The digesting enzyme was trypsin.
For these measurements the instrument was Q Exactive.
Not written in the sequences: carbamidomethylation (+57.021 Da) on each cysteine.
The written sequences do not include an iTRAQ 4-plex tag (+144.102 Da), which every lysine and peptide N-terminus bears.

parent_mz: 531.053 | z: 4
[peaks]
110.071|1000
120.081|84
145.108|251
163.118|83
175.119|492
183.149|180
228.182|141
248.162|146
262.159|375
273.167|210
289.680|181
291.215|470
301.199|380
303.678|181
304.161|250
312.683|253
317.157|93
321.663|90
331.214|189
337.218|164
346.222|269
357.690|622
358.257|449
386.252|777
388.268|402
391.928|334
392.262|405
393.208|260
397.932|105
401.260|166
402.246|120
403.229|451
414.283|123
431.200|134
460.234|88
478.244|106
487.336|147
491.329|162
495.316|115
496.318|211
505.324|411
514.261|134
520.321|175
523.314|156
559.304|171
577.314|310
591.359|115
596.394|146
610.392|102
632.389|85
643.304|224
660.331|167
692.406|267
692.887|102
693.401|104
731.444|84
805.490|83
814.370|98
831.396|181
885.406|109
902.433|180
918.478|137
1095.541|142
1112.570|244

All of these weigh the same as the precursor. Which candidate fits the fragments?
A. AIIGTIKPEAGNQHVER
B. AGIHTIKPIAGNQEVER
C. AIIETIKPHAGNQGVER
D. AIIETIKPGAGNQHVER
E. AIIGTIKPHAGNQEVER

Selected: B, AGIHTIKPIAGNQEVER. Tally of matched b and y ions: 3 for A, 17 for B, 3 for C, 3 for D and 8 for E.

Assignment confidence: very high, 99%
Fragment annotation:
Imm-H: 110.07
cleaved tag: 145.11
y(1): 175.12
b(4)^2: 262.16
b(2): 273.17
b(5)-H2O^2: 303.68
y(2): 304.16
b(5)^2: 312.68
y(5)-H2O^2: 321.66
b(7)^3: 337.22
a(3): 358.26
b(3): 386.25
y(3): 403.23
TIK internal: 487.34
a(4): 495.32
b(7)-H2O^2: 496.32
b(7)^2: 505.32
y(4)-H2O: 514.26
b(4): 523.31
b(9)^2: 610.39
y(5)-NH3: 643.30
y(5): 660.33
y(11)^2: 692.89
b(12)^2: 731.44
y(7)-NH3: 814.37
y(7): 831.40
y(8)-NH3: 885.41
y(8): 902.43
y(10)-NH3: 1095.54
y(10): 1112.57